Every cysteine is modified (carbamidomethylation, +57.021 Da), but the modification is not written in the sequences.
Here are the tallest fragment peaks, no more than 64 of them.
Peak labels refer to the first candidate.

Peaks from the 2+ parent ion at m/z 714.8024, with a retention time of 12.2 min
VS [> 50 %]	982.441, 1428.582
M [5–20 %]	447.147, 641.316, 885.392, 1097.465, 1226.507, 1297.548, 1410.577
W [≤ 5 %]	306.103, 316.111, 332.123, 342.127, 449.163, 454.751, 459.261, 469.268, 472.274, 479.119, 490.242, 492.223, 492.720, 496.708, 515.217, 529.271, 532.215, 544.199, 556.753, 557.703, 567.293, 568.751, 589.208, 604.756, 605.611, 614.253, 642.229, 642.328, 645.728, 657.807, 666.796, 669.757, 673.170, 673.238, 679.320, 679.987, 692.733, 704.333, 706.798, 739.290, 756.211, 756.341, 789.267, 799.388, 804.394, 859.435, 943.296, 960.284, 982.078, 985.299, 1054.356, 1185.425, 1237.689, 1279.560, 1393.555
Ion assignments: y5 (469.268); y7 +GD (641.316); y8 +D (756.341); y9 +E (885.392); y10 +P (982.441); y11 +D (1097.465); y12 +E (1226.507); y13 +A (1297.548); b3 +MAE (332.123); b4 +D (447.147); b5 +P (544.199); b6 +E (673.238); b12 (1185.425); y12-18^2+ (604.756); prec (1428.582); int(AED) (316.111); int(EDP) (342.127)
Proposed peptide: MAEDPEDGDGPAPK, probability 0.99
PTMs: none | Source protein: H/ACA ribonucleoprotein complex non-core subunit NAF1 (PDIGIT_LOCUS7666, A0A9W4UES5) | Position in protein: 247-260 | Organism: Periconia digitata | Termini: one end was not made by the enzyme

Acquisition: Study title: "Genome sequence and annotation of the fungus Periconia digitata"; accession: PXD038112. Sample organism: Periconia digitata. Sample conditions: strain: Y3 (CNCM I-4278); material: mycelium. The digestion used trypsin. Instrument = timsTOF Pro.